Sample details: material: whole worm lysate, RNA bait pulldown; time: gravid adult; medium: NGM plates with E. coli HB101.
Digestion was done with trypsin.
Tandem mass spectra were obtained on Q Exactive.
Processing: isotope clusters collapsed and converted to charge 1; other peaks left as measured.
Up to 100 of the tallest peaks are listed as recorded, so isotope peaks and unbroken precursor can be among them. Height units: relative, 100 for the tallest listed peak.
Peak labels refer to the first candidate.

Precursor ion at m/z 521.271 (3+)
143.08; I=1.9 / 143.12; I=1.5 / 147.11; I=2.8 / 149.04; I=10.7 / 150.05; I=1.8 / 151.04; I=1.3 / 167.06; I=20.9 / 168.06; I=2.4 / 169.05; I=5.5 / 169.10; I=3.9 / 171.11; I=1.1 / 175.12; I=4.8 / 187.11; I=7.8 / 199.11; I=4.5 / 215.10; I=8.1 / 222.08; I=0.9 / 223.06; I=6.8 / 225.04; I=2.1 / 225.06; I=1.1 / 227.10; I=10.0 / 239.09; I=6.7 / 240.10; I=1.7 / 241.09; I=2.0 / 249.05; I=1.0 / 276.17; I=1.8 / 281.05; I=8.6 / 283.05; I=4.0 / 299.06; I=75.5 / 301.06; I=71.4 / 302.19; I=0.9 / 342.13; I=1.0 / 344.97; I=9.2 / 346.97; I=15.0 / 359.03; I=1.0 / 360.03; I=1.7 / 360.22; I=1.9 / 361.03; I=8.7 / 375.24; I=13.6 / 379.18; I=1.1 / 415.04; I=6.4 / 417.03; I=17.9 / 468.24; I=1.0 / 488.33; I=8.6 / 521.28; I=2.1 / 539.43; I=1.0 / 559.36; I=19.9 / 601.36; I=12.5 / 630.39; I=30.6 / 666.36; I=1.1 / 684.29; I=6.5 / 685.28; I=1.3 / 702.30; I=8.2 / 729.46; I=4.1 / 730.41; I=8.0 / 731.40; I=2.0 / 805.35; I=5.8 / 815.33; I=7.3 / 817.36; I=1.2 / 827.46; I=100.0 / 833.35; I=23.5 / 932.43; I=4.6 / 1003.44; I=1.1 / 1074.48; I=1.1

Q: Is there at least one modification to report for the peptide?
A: No, there is none to report.

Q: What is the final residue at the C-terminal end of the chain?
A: R, arginine.

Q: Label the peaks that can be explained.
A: [(175.12, "y1"), (276.17, "y2"), (375.24, "y3"), (488.33, "y4"), (559.36, "y5"), (630.39, "y6"), (666.36, "y12^2"), (684.29, "b6-H2O"), (685.28, "b6-NH3"), (702.30, "b6"), (729.46, "y7"), (805.35, "a7"), (815.33, "b7-H2O"), (833.35, "b7"), (932.43, "b8"), (1003.44, "b9"), (1074.48, "b10")]

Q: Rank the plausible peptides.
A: ETDREAMVAALVTR, 0.99